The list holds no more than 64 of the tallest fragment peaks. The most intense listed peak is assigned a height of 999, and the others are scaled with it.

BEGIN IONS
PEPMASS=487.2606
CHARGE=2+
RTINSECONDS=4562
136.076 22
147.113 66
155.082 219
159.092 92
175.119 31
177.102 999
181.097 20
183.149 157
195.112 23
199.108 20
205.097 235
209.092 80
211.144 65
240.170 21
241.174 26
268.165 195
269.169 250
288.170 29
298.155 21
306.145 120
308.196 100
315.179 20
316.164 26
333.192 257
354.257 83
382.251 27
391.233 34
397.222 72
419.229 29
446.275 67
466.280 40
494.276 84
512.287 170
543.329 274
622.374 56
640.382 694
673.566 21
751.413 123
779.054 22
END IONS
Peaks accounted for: y1 at 147.11; y2 at 333.19; y3 at 446.28; y4 at 543.33; y5 at 640.38; b2 at 205.10; y2-H2O at 315.18; y2-NH3 at 316.16; y6-H2O at 751.41; a2 at 177.10; a3 at 306.15; internal PL-CO at 183.15; internal PP at 195.11; internal PL at 211.14; internal PPL at 308.20; internal PLW at 397.22; internal PPLW at 494.28; imm. W at 159.09
Best match: GFEPPLWK
Assignment confidence: firm
Mods: none
Mass error: -0.3 ppm
Intensity explained: 71%
Source protein: Protein phosphatase (KK1_020428, A0A151UAD5)
Location: 274-281
Precursor neutral mass: 972.507 Da

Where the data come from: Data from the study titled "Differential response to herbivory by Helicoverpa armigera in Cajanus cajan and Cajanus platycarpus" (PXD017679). This sample is of Cajanus cajan origin. The digestion used trypsin. Data acquired on Q Exactive HF.